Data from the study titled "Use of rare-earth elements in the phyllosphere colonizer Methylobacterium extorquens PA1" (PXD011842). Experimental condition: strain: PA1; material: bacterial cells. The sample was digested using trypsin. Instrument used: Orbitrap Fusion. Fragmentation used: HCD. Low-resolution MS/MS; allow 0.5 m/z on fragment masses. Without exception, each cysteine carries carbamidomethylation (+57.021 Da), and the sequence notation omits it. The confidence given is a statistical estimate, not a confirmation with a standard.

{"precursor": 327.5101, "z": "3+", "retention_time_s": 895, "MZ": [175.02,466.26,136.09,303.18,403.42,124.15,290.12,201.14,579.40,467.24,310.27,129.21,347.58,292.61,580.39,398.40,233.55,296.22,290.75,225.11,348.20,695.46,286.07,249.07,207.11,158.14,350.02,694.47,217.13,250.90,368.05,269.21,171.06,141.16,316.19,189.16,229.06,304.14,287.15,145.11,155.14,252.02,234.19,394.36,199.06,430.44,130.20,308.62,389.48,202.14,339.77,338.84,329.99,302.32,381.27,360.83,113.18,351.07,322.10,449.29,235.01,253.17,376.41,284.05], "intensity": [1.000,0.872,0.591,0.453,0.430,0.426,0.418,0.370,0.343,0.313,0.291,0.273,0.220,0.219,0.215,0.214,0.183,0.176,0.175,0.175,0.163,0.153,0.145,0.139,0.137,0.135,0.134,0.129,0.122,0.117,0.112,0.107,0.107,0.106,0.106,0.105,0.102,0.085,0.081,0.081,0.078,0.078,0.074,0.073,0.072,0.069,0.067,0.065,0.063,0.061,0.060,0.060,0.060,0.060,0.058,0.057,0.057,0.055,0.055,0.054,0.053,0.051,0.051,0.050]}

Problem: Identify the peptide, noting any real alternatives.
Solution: NATDLYKR
Posterior probability: 99%
Lower-ranked matches: -

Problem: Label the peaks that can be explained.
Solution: 175.02 is y1 | 303.18 is y2 | 466.26 is y3 | 579.40 is y4 | 290.12 is y4++ | 694.47 is y5 | 347.58 is y5++ | 398.40 is y6++ | 403.42 is b7++ | 286.07 is y2-NH3 | 449.29 is y3-NH3 | 158.14 is a2 or y1-NH3 | 136.09 is Imm-Y | 467.24 is y3 isotope

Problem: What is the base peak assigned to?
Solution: Identity of m/z 175.02: y1 - the last residue (R), charge 1+.

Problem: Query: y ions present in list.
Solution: y1, y2, y3, y4, y5 and y6.